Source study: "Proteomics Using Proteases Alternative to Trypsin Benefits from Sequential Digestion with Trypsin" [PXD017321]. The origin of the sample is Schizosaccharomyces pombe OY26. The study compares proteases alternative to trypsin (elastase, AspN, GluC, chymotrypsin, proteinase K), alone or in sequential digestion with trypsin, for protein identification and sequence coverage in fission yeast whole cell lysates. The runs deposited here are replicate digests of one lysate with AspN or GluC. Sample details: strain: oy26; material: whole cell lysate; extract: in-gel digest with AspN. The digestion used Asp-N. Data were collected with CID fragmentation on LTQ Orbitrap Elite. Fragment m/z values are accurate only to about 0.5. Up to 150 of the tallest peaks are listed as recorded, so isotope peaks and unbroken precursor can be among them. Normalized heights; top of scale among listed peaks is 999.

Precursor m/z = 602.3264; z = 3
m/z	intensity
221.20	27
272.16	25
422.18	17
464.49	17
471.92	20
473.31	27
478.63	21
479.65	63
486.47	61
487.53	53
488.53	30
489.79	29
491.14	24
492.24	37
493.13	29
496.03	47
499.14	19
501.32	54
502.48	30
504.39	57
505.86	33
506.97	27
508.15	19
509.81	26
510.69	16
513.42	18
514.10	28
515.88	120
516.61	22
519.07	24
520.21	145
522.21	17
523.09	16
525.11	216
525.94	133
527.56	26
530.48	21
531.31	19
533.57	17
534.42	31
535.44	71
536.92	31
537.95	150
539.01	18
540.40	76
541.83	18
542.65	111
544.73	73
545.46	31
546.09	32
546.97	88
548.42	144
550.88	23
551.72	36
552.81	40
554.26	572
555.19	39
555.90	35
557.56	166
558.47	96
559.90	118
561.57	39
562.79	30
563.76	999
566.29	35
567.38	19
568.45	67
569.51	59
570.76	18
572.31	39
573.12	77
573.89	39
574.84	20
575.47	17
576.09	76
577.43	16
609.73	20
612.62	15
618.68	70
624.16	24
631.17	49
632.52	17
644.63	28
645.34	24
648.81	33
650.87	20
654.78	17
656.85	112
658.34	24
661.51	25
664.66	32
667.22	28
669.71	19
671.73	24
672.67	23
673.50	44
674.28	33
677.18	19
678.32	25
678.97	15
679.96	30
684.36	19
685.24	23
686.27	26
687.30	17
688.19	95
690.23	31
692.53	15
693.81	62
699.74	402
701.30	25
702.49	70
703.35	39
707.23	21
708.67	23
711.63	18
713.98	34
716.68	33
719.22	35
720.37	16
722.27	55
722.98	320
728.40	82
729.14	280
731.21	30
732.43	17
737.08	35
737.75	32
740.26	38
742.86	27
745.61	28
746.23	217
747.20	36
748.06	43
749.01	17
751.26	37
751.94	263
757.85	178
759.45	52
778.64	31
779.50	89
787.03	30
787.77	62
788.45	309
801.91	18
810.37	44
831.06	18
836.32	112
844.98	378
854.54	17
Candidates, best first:
* DAKSAKKGGERQFNGLV, probability 0.90
PTMs: none | Elemental formula: C77H129N25O25 | Mass error: -1.0 ppm | Share of listed intensity explained: 2% | Bond coverage: 1 of 16 | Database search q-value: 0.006 | Organism: Schizosaccharomyces pombe | Order taken from the database: D1-K3, S4-V17
Marked peaks: 746.23 y14^2+